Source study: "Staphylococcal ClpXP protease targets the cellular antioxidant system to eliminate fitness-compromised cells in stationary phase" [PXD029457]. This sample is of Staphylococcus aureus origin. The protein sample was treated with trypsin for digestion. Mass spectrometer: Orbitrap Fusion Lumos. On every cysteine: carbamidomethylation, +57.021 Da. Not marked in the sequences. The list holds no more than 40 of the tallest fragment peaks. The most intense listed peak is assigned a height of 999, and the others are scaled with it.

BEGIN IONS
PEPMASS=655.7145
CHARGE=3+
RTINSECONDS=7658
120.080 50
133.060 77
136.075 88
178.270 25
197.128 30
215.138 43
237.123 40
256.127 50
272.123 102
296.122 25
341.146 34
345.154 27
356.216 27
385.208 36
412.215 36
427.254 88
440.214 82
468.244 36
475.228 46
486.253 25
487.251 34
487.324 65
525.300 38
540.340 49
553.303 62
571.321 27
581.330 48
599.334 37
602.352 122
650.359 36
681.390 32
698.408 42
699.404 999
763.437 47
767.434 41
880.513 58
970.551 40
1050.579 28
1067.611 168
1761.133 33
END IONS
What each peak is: 487.32 is y5, 602.35 is y6, 699.40 is y7, 970.55 is y10, 1067.61 is y11, 272.12 is b3, 385.21 is b4, 486.25 is b5, 599.33 is b6, 698.41 is b7, 1050.58 is y11-NH3, 525.30 is y11-H2O 2+, 468.24 is b5-H2O, 581.33 is b6-H2O, 767.43 is b8-H2O, 880.51 is b9-H2O, 197.13 is internal-LT-H2O, 215.14 is internal-LT, 256.13 is internal-PSA, 341.15 is internal-PN[Deamidated]GA, 440.21 is internal-PN[Deamidated]GAV
Top candidate: DGVLTLVSLPSAIPN[Deamidated]GAVIK (almost certain)
Molecular formula: C89H153N21O28 | Calculated monoisotopic mass: 1964.1194 Da | Mass error: +1.2 ppm | Share of listed intensity explained: 71% | Protein match: Methionine--tRNA ligase (metG, P67578) | Location: 638-657 | Protein's organism: Staphylococcus aureus | Residues whose order the peaks leave open: D1-V3, S8-L9, S11-I13, G16-K20